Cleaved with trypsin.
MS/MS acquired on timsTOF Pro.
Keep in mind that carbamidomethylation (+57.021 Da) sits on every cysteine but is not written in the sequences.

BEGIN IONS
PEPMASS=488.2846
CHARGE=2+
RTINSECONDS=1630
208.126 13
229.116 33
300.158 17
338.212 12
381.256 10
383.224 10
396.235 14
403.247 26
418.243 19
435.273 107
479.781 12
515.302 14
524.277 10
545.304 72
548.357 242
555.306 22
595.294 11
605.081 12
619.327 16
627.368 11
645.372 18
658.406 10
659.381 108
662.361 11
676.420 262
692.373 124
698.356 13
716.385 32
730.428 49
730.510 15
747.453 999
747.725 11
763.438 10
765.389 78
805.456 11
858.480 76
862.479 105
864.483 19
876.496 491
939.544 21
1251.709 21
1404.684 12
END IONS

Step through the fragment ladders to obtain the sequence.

The precursor appears at m/z 488.2846 with charge 2+; its neutral mass is 974.555 Da.

y ladder (C-terminus first), start = water + proton (19.018):
y? 435.273: +416.255 = an unresolved gap
y? 548.357: +113.084 = L/I
y? 676.420: +128.063 = Q
y? 747.453: +71.033 = A
y? 876.496: +129.043 = E
End of the y ladder to MH+: 99.07 = V

b series read N-terminus first; origin at a proton (1.007):
b2 229.116: +228.109 = a gap that fits D + L/I, or E + V, or M + P (order open)
b3 300.158: +71.042 = A

These singly charged ions give only part of the sequence: VEAQL(416.255 Da). Any L could be I.

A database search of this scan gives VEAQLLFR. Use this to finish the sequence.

LFR weighs 416.254, for the gap of 416.255.
Its calculated mass is 974.555 Da, and the precursor gives 974.555.

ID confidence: 99%
Ions assigned: 229.116 = b2 | 300.158 = b3 | 418.243 = y3-NH3 | 435.273 = y3 | 524.277 = b5-NH3 | 548.357 = y4 | 676.420 = y5 | 730.428 = y6-NH3 | 747.453 = y6 | 858.480 = y7-H2O | 876.496 = y7